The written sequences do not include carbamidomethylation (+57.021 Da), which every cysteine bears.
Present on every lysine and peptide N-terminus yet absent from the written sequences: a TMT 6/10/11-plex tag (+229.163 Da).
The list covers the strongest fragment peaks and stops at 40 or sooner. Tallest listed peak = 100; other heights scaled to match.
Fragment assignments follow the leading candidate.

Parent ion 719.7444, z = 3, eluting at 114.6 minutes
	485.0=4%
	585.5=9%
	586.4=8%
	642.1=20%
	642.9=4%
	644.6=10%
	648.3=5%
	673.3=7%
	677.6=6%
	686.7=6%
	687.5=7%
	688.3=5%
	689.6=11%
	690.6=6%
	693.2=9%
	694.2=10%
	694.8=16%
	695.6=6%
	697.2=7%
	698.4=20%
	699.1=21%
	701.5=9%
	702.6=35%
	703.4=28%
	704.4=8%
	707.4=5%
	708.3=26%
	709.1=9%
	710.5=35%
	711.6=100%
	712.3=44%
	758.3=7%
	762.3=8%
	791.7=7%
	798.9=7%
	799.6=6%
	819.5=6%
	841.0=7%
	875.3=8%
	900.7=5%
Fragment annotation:
- 648.3: y6
- 762.3: y7 +N
- 875.3: y8 +I
- 708.3: y14++
- 585.5: b10++
- 642.1: b11++ +L
- 698.4: b12++ +I
- 689.6: b12-H2O++
Top candidate: LLSAQLLSGGLINSNSGQR
Conf.: 0.60
Measured neutral mass: 2156.211 Da

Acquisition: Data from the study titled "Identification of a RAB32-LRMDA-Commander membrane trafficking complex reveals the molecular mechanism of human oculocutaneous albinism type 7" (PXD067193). The sample was prepared from Homo sapiens. The sample: material: GFP-trap pulldown from cultured cells; treatment: GFP-trap pull-down; method: TMT 10plex, high-pH fractionated, SPS-MS3, Proteome Discoverer result file. The protein sample was treated with trypsin for digestion. Which fragmentation method? CID. The fragment scans are low resolution (about ±0.5 m/z).